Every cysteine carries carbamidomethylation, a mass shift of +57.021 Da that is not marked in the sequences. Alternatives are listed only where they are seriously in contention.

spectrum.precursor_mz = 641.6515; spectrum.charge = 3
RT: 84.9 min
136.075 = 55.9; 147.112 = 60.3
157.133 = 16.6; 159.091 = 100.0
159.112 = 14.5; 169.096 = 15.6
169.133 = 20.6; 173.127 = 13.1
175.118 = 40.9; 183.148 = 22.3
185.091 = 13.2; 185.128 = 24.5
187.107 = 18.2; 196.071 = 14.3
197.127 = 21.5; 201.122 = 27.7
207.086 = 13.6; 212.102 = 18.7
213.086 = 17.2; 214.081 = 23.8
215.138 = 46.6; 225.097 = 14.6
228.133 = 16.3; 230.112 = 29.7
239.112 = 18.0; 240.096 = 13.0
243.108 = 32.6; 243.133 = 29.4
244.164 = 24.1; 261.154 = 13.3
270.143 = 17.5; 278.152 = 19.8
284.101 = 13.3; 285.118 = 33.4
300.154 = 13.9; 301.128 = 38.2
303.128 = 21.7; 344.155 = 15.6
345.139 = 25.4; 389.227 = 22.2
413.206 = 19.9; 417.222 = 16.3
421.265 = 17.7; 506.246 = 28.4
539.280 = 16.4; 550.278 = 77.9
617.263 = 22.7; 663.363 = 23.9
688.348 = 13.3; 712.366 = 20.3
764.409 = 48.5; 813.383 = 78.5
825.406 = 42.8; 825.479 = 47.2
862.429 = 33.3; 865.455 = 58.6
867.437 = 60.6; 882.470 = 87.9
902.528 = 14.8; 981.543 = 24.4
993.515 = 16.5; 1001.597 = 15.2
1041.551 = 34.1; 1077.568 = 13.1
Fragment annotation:
- 159.091: imm. W
- 813.383: y7
- 825.406: b7
- 243.108: y2
- 506.246: b8++
- 617.263: y5
- 413.206: b7++
- 344.155: y3
- 225.097: y2-H2O
- 688.348: b6
Hits: {"KVETETHWVPVSWTHS": 0.90}
Formula: C88H127N23O26
Monoisotopic mass: 1921.9323 Da
Cleavages seen: 7 of 15
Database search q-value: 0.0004
Source protein: MAGUK p55 scaffold protein 7a (MPP7, A0A671YN75)
Residues: 600-615
Protein's organism: Sparus aurata
Probable second peptide in the scan: VSTQTTLPMFR, charge 2, m/z 640.84; its peaks: y1 175.118, b2 187.107, y4 550.278, y5 663.363, y6 764.409, y7 865.455, y8 993.515

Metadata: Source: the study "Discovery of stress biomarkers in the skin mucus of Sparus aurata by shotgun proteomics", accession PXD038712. The origin of the sample is Sparus aurata. Sample conditions: material: skin mucus; treatment: hypoxia. The protein sample was treated with trypsin for digestion. Recorded on Q Exactive.